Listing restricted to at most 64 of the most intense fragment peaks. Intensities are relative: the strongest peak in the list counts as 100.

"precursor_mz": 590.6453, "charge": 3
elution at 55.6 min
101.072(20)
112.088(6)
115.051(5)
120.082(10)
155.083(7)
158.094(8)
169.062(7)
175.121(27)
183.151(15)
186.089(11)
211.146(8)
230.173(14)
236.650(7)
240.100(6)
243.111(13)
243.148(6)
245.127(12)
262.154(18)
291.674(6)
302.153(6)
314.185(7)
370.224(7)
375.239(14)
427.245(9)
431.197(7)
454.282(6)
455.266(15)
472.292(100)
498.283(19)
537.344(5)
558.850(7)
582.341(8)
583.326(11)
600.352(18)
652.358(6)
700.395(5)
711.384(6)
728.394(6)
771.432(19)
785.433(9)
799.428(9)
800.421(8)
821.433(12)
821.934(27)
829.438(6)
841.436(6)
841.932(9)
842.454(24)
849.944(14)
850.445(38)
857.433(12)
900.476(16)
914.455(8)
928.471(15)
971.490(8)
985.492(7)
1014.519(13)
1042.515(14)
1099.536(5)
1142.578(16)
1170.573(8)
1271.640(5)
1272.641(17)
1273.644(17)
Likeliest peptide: AGGGVRPGFEGGQQPLSR [secure, 99%]
Mods: none | Calculated mass: 1768.8969 Da | Error: +9.7 ppm | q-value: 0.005 | Taxon: Desulfitobacterium hafniense | Observed mass: 1768.914 Da
Identified fragments:
175.121  y1
262.154  y2
375.239  y3
472.292  y4
236.650  y4(2+)
600.352  y5
785.433  y7
842.454  y8
1272.641  y12
821.433  y16(2+)
849.944  y17(2+)
186.089  b3
243.111  b4
498.283  b6
652.358  b8
799.428  b9
928.471  b10
985.492  b11
1042.515  b12
1170.573  b13
245.127  y2-NH3
454.282  y4-H2O
455.266  y4-NH3
582.341  y5-H2O
583.326  y5-NH3
291.674  y5-H2O(2+)
711.384  y6-NH3
841.436  y17-NH3(2+)
101.072  a2
158.094  a3
771.432  a9
900.476  a10
1014.519  a12
1142.578  a13
115.051  internal GG
155.083  internal PG
183.151  internal PL-CO
211.146  internal PL
302.153  internal PGF
370.224  internal GGVR
431.197  internal PGFE
112.088  imm(R-NH3)
120.082  imm(F)
841.932  y17-NH3(2+) iso1
1273.644  y12 iso1

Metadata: Biological source: Desulfitobacterium hafniense DCB-2. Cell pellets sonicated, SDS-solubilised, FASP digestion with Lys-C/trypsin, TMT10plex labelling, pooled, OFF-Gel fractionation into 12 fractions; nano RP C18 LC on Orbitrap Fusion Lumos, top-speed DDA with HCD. Conditions of this sample: strain: DCB-2; material: cells; extract: OFF-Gel peptide fraction; fraction: 12. The proteins underwent trypsin digestion. MS instrument: Orbitrap Fusion Lumos | fragmentation: HCD.